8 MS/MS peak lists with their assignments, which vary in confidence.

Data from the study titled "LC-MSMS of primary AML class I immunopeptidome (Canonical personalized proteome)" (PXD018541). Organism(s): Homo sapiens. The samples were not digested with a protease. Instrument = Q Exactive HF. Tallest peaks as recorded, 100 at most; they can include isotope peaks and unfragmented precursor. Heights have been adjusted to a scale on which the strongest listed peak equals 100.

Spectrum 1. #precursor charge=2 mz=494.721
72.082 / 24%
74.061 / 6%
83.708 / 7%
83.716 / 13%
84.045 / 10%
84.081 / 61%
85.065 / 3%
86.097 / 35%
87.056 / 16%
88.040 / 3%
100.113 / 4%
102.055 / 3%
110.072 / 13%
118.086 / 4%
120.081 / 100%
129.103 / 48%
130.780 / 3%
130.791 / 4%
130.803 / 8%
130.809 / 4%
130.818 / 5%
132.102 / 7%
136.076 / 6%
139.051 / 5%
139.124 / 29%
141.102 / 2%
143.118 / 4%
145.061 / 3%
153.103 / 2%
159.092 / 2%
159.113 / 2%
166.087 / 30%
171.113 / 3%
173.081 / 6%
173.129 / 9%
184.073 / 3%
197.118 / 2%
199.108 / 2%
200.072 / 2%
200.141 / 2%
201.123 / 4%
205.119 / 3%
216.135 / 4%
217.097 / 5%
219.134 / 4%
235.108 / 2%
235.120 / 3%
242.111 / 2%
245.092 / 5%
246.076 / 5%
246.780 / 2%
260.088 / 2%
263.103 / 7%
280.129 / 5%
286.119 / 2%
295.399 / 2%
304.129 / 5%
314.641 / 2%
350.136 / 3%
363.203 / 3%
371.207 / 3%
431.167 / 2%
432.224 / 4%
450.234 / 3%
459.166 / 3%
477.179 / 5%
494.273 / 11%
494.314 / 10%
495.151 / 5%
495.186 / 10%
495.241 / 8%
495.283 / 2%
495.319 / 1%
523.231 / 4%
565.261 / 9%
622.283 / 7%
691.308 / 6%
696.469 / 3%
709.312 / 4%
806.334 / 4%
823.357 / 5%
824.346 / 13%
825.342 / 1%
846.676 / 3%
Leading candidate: KSFSDGSNF
How sure: 0.99
Measured neutral mass: 987.427 Da | Residues the ladder does not order: K1-S2
Ion assignments: 84.081 -> immonium K-NH3; 87.056 -> immonium N; 88.040 -> immonium D; 120.081 -> immonium F; 166.087 -> y_1; 199.108 -> b_2-NH3; 216.135 -> b_2; 260.088 -> internal SDG; 263.103 -> y_2-NH3; 280.129 -> y_2; 350.136 -> y_3-NH3; 363.203 -> b_3; 432.224 -> b_4-H2O; 450.234 -> b_4; 565.261 -> b_5; 622.283 -> b_6; 691.308 -> b_7-H2O; 709.312 -> b_7; 806.334 -> b_8-NH3; 823.357 -> b_8

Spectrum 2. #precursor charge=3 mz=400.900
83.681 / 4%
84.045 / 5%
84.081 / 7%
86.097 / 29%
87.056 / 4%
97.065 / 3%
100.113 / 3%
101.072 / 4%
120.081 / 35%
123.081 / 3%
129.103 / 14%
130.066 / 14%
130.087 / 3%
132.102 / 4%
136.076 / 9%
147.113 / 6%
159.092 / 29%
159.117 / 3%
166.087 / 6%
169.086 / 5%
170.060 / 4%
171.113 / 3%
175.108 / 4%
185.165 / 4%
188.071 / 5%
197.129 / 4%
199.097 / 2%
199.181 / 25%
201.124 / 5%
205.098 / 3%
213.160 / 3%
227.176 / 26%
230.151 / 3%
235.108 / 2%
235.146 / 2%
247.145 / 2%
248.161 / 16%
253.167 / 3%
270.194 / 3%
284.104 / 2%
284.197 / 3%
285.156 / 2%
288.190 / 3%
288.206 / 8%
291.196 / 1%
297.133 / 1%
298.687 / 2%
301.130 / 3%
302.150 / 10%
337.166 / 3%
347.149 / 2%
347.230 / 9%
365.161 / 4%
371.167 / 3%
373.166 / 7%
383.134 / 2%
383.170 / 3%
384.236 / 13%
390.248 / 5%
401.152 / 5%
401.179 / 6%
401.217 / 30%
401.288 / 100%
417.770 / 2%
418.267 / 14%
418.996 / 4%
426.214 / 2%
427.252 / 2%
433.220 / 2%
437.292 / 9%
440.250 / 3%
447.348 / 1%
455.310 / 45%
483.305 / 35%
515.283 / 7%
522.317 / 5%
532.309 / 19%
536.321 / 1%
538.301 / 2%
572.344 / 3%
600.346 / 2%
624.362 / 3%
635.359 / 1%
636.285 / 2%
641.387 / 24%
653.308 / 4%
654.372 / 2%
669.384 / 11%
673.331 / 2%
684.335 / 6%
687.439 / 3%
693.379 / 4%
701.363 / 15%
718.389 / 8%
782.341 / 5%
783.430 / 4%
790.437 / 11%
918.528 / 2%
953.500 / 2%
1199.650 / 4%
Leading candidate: GRIGVWNAVTK
How sure: 0.98
Measured neutral mass: 1199.678 Da | Residues the ladder does not order: G1-G4
Ion assignments: 84.081 -> immonium K-NH3; 86.097 -> immonium L/I; 87.056 -> immonium N; 129.103 -> y_1-H2O; 130.087 -> y_1-NH3; 147.113 -> y_1; 159.092 -> immonium W; 201.124 -> y_4-NH3 2+; 230.151 -> y_2-H2O; 248.161 -> y_2; 285.156 -> internal NAV; 347.230 -> y_3; 384.236 -> b_4; 418.267 -> y_4; 455.310 -> a_5; 483.305 -> b_5; 515.283 -> y_5-NH3; 532.309 -> y_5; 641.387 -> a_6; 669.384 -> b_6; 701.363 -> y_6-NH3; 718.389 -> y_6; 783.430 -> b_7

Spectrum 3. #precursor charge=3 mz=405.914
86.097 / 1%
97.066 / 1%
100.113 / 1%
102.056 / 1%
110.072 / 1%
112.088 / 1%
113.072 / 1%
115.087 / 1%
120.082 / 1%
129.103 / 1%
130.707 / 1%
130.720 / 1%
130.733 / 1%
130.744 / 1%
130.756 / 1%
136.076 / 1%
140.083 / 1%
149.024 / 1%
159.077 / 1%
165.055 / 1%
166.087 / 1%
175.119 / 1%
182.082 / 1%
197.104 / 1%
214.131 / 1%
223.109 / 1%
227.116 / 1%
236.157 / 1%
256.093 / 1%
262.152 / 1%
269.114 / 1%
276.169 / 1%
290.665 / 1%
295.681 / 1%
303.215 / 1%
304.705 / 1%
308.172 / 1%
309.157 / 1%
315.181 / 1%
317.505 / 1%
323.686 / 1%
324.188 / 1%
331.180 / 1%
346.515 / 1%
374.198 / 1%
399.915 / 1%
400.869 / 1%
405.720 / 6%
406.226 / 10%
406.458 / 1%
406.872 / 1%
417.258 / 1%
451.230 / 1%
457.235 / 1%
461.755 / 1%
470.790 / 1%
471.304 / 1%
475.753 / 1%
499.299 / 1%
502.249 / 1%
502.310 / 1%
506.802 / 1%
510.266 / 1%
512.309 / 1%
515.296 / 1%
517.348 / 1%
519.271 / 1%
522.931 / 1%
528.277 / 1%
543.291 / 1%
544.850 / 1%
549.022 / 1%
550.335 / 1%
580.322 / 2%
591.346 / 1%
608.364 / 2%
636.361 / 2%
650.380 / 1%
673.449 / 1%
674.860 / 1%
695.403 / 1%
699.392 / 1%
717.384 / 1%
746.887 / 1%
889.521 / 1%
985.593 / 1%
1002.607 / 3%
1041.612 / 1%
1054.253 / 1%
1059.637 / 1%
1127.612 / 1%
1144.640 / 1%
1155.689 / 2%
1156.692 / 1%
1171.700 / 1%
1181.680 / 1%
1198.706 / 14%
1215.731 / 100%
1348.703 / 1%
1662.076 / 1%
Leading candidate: GRISERLKTR
How sure: 0.60
Measured neutral mass: 1214.720 Da
Ion assignments: 86.097 -> immonium L/I; 102.056 -> immonium E; 112.088 -> immonium R-NH3; 175.119 -> y_1; 197.104 -> b_2-NH3; 214.131 -> b_2; 276.169 -> y_2; 399.915 -> parent-H2O 3+; 470.790 -> b_8 2+; 512.309 -> b_9-H2O 2+; 515.296 -> a_5; 517.348 -> y_4; 543.291 -> b_5; 608.364 -> parent 2+; 673.449 -> y_5; 699.392 -> b_6; 889.521 -> y_7; 985.593 -> y_8-NH3; 1002.607 -> y_8; 1041.612 -> b_9; 1215.731 -> parent

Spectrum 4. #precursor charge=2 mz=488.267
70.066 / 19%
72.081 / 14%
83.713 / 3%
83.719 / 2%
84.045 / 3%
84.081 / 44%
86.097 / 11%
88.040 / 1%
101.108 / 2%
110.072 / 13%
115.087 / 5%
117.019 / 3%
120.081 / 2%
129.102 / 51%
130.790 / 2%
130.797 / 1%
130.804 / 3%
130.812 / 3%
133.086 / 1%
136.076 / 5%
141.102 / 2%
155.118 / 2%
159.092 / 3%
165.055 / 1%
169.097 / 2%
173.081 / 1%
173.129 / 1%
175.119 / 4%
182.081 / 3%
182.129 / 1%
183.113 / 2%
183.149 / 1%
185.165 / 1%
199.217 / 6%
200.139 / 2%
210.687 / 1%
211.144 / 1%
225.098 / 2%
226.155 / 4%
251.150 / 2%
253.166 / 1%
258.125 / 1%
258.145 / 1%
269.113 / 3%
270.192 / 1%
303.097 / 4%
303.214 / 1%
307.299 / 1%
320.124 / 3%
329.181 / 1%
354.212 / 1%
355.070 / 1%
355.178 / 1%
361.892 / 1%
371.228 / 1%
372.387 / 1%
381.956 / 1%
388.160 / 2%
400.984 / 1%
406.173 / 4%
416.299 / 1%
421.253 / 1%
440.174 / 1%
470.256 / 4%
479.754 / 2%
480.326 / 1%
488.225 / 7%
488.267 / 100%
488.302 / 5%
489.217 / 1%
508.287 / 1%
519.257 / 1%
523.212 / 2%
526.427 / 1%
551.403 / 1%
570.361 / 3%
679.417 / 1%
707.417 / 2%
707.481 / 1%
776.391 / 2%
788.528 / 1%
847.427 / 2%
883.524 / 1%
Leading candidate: KASGIIHSY
How sure: 0.99
Measured neutral mass: 974.519 Da | Residues the ladder does not order: S3-I5
Ion assignments: 84.081 -> immonium K-NH3; 86.097 -> immonium L/I; 101.108 -> a_1; 110.072 -> immonium H; 136.076 -> immonium Y; 182.081 -> y_1; 182.129 -> b_2-H2O; 183.113 -> b_2-NH3; 200.139 -> b_2; 258.145 -> internal SGI; 269.113 -> y_2; 329.181 -> internal ASGI; 354.212 -> b_7 2+; 371.228 -> internal SGII; 388.160 -> y_3-H2O; 406.173 -> y_3; 421.253 -> internal GIIH; 479.754 -> parent-NH3 2+; 488.267 -> parent 2+; 519.257 -> y_4; 570.361 -> b_6; 707.417 -> b_7; 776.391 -> y_7; 847.427 -> y_8

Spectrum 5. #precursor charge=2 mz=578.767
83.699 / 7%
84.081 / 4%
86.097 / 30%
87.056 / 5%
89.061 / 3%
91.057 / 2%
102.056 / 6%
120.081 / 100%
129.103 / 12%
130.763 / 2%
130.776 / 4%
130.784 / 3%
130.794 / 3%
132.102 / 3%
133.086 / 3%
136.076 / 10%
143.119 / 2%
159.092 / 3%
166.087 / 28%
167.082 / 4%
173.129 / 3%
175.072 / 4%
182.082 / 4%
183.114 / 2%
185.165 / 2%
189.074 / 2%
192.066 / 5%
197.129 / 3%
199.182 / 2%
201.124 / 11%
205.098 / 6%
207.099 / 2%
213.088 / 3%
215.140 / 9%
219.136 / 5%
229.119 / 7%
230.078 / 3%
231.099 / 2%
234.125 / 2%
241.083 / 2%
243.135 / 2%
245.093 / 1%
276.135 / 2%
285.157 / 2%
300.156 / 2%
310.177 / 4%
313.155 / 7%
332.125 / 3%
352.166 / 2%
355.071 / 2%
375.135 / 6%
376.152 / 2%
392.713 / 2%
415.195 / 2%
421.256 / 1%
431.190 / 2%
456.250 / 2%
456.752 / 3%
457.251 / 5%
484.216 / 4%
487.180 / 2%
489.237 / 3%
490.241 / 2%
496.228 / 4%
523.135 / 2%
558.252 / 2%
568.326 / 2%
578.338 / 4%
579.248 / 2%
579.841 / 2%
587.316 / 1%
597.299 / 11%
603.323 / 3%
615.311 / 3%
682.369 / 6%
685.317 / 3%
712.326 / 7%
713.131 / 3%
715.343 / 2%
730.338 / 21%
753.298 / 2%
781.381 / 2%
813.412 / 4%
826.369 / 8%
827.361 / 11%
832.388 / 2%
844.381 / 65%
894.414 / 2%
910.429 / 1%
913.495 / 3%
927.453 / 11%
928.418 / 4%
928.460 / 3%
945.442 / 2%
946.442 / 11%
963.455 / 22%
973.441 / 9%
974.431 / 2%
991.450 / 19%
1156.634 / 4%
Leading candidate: EERSLDNFF
How sure: 0.99
Measured neutral mass: 1155.519 Da | Residues the ladder does not order: E1-R3, S4-L5
Ion assignments: 86.097 -> immonium L/I; 87.056 -> immonium N; 102.056 -> a_1; 120.081 -> immonium F; 166.087 -> y_1; 173.129 -> internal SL-CO; 183.114 -> internal SL-H2O; 201.124 -> internal SL; 229.119 -> internal LD; 230.078 -> internal DN; 231.099 -> a_2; 241.083 -> b_2-H2O; 313.155 -> y_2; 415.195 -> b_3; 484.216 -> b_4-H2O; 496.228 -> b_8 2+; 587.316 -> a_5; 597.299 -> b_5-H2O; 615.311 -> b_5; 712.326 -> b_6-H2O; 730.338 -> b_6; 826.369 -> b_7-H2O; 827.361 -> b_7-NH3; 844.381 -> b_7; 963.455 -> a_8; 973.441 -> b_8-H2O; 974.431 -> b_8-NH3; 991.450 -> b_8

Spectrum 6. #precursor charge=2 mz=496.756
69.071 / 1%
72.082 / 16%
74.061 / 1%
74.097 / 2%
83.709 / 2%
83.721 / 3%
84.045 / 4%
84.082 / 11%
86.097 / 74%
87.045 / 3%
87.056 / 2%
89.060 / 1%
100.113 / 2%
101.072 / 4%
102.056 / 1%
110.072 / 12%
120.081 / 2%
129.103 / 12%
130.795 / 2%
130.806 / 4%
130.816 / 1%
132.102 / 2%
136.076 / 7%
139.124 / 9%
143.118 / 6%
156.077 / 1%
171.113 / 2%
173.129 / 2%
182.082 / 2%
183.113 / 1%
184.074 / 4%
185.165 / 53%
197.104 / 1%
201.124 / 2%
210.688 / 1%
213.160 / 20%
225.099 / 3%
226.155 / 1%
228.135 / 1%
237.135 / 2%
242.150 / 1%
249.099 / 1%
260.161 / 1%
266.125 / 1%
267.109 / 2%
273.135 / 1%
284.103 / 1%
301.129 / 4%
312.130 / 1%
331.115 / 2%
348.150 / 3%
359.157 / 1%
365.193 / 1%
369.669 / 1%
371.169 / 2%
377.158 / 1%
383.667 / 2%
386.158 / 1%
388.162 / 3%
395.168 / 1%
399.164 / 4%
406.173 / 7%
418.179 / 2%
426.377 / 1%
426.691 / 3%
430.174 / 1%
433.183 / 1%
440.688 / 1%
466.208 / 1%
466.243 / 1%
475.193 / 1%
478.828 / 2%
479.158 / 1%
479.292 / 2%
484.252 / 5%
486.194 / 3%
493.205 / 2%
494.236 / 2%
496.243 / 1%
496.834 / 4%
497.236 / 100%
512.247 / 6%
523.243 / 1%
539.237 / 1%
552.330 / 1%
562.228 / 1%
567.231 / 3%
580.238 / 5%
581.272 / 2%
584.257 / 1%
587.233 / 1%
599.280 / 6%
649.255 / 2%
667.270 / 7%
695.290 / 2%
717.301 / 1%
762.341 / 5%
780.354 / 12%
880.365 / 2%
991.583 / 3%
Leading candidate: IVLSSSHSY
How sure: 0.99
Measured neutral mass: 991.497 Da | Residues the ladder does not order: I1-V2, H7-S8
Ion assignments: 72.082 -> immonium V; 86.097 -> immonium L/I; 110.072 -> immonium H; 136.076 -> immonium Y; 173.129 -> internal LS-CO; 182.082 -> y_1; 183.113 -> internal LS-H2O; 185.165 -> a_2; 197.104 -> internal SH-CO; 201.124 -> internal LS; 213.160 -> b_2; 225.099 -> internal SH; 312.130 -> internal SSH; 388.162 -> y_3-H2O; 399.164 -> internal SSSH; 406.173 -> y_3; 475.193 -> y_4-H2O; 493.205 -> y_4; 562.228 -> y_5-H2O; 580.238 -> y_5; 649.255 -> y_6-H2O; 667.270 -> y_6; 762.341 -> y_7-H2O; 780.354 -> y_7

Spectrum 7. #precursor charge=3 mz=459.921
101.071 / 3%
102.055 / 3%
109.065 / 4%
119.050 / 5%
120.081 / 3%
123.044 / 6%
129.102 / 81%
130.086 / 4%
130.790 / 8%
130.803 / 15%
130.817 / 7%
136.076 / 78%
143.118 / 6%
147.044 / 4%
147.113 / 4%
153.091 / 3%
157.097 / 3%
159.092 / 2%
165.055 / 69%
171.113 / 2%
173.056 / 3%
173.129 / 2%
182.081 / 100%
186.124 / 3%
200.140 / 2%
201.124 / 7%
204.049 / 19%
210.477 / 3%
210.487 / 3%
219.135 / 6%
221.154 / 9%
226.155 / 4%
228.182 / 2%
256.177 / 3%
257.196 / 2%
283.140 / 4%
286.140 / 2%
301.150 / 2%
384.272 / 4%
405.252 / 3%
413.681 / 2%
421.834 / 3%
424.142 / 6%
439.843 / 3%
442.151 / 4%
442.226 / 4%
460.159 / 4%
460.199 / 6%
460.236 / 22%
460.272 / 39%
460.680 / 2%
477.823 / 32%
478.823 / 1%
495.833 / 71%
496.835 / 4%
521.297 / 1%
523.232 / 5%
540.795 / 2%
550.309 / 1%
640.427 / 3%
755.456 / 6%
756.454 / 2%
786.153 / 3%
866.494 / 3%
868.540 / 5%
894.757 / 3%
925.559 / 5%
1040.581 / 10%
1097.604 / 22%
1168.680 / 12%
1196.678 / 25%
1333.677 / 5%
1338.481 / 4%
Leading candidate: RVKQKDLGDGVY
How sure: 0.99
Measured neutral mass: 1376.741 Da | Residues the ladder does not order: R1-V2, Q4-K5
Ion assignments: 101.071 -> immonium Q; 120.081 -> b_2-NH3 2+; 136.076 -> immonium Y; 182.081 -> y_1; 228.182 -> a_2; 256.177 -> b_2; 286.140 -> internal DLG; 384.272 -> b_3; 540.795 -> b_10-NH3 2+; 640.427 -> b_5; 755.456 -> b_6; 756.454 -> b_6 isotope; 868.540 -> b_7; 925.559 -> b_8; 1040.581 -> b_9; 1097.604 -> b_10; 1168.680 -> a_11; 1196.678 -> b_11

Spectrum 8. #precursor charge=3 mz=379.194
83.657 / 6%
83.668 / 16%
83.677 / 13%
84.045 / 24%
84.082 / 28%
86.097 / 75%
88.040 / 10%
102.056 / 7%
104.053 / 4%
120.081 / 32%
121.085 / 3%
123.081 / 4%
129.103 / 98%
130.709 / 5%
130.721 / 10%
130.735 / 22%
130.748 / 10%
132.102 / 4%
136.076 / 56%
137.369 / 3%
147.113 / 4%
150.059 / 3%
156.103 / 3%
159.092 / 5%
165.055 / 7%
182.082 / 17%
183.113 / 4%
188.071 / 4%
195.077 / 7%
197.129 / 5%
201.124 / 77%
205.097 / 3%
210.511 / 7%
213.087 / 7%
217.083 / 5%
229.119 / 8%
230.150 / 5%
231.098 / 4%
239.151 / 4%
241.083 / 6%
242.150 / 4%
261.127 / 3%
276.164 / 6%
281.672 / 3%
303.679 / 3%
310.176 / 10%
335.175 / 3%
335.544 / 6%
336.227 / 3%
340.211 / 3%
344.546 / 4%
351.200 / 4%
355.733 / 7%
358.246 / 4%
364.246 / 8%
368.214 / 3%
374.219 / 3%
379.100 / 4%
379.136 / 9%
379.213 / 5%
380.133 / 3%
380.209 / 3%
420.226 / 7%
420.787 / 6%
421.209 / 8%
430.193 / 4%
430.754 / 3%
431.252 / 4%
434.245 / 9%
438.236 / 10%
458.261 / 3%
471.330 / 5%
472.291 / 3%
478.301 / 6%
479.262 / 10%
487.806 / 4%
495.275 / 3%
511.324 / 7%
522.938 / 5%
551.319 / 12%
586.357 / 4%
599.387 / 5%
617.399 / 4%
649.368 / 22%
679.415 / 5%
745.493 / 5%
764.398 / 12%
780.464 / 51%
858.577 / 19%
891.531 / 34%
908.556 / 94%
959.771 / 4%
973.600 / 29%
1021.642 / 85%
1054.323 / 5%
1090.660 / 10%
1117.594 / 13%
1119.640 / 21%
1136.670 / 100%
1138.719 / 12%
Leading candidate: EEIDSKVKGM
How sure: 0.90
Measured neutral mass: 1134.560 Da | Residues the ladder does not order: E1-I3, K8-G9
Ion assignments: 84.045 -> immonium E-H2O; 84.082 -> immonium K-NH3; 86.097 -> immonium L/I; 88.040 -> immonium D; 102.056 -> a_1; 104.053 -> immonium M; 150.059 -> y_1; 231.098 -> a_2; 241.083 -> b_2-H2O; 281.672 -> y_5 2+; 335.175 -> y_3; 434.245 -> y_4; 649.368 -> y_6; 764.398 -> y_7